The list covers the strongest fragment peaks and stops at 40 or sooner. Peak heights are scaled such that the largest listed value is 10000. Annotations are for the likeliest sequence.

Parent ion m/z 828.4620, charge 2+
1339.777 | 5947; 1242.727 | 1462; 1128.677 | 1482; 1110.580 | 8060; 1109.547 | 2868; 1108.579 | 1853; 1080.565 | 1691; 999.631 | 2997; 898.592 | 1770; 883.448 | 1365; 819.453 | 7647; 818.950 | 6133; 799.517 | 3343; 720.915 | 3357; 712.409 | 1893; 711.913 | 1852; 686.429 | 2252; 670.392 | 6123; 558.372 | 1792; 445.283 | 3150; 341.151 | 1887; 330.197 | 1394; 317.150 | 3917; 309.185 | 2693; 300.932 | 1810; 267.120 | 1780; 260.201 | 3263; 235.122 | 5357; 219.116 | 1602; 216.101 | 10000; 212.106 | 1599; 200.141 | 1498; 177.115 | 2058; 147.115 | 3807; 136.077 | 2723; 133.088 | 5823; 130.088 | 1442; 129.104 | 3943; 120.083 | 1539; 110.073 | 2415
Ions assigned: y1-H2O at 129.104, y1-NH3 at 130.088, y1 at 147.115, int(PN) at 212.106, b2 at 216.101, y2 at 260.201, b3 at 317.150, int(PNE) at 341.151, y4 at 445.283, y5 at 558.372, y12++ at 670.392, y6 at 686.429, y13-H2O++ at 711.913, y13-NH3++ at 712.409, y13++ at 720.915, y7 at 799.517, prec-H2O++ at 819.453, y8 at 898.592, y9 at 999.631, y10 at 1128.677, y11 at 1242.727, y12 at 1339.777
Candidate: SQTPNETVIQIGQLK
How sure: 99%
Modifications: none
Chemical formula: C71H122N20O25
Theoretical neutral mass: 1654.8890 Da
Matched intensity: 59%
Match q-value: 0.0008
Protein: Heme response regulator HssR (RAK27_06165, A0AAW9JP44)
Protein's organism: Carnobacterium maltaromaticum
Measured neutral mass: 1654.909 Da
Residues the ladder does not order: S1-Q2, G12-Q13

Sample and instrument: Conditions of this sample: material: bacterial cells; medium: meat simulation medium; time: exponential growth phase. Digested with trypsin. MS2 spectra: HCD, acquired on Q Exactive HF-X.